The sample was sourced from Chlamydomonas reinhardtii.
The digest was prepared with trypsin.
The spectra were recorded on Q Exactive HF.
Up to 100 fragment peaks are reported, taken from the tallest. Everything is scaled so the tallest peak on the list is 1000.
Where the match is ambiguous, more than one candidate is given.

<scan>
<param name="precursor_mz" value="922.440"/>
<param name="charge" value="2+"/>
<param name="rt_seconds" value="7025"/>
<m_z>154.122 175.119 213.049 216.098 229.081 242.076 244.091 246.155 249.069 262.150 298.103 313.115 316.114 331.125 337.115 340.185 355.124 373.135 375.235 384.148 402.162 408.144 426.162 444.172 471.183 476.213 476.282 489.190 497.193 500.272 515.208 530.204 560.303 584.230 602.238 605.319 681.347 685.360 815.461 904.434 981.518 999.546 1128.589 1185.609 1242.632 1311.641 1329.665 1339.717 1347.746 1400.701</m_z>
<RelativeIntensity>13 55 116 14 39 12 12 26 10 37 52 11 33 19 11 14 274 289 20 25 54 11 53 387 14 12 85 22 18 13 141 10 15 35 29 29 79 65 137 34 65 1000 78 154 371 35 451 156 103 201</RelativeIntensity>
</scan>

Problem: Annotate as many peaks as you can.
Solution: y1 = 175.119, int SGA = 216.098, b2 = 229.081, int GGE = 244.091, y2 = 262.150, b3-H2O = 298.103, b3 = 316.114, int DSGA = 331.125, int PLE = 340.185, b4-H2O = 355.124, b4 = 373.135, y3 = 375.235, b5-H2O = 426.162, b5 = 444.172, y4 = 476.282, b6-H2O = 497.193, y9++ = 500.272, b6 = 515.208, b7-H2O = 584.230, b7 = 602.238, y5 = 605.319, y7 = 815.461, y9 = 999.546, y10 = 1128.589, y11 = 1185.609, y12 = 1242.632, y13-H2O = 1311.641, y13 = 1329.665, y14 = 1400.701

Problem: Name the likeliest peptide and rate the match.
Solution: {"[+42.0106]-ADSGAASGGEPSPLETLSR": 0.99}

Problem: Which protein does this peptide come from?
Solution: Mitochondrial inner membrane protease ATP23 (CHLRE_17g697934v5, A0A2K3CNP6), residues 2 to 20.